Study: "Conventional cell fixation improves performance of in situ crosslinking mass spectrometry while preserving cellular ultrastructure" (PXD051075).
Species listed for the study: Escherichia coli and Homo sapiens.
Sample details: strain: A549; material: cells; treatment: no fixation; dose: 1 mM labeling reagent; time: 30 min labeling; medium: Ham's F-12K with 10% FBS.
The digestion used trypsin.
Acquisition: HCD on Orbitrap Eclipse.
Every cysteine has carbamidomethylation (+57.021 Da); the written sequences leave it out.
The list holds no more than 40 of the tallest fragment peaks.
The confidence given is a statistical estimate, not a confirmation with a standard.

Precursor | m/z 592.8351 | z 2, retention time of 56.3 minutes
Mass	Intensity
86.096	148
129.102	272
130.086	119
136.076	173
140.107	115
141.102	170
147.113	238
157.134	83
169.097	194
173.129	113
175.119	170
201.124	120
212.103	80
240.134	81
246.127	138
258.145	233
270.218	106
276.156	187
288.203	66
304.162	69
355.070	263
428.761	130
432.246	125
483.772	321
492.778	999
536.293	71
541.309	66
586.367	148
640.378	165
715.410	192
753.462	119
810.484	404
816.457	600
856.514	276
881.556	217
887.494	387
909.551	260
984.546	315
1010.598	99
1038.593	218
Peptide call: LSPATENK(+56.03)LR, 90%
Elemental formula: C51H89N15O17 | Monoisotopic mass: 1183.6561 Da | Backbone bonds with an ion: 8 of 9 | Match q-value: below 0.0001 | Protein match: Nuclear pore complex protein Nup93 (NUP93, Q8N1F7) | Protein positions: 363-372 | Species: Homo sapiens | Neutral mass: 1183.656 Da | Stretches of unproven order: N7-K8
Labelled peaks:
ion	m/z
y1	175.119
y2	288.203
y4	586.367
y5	715.410
y6	816.457
y7	887.494
y8	984.546
y8++	492.778
y9++	536.293
b2	201.124
y8-H2O++	483.772
a2	173.129
int PA-CO	141.102
int PA	169.097
immonium L/I	86.096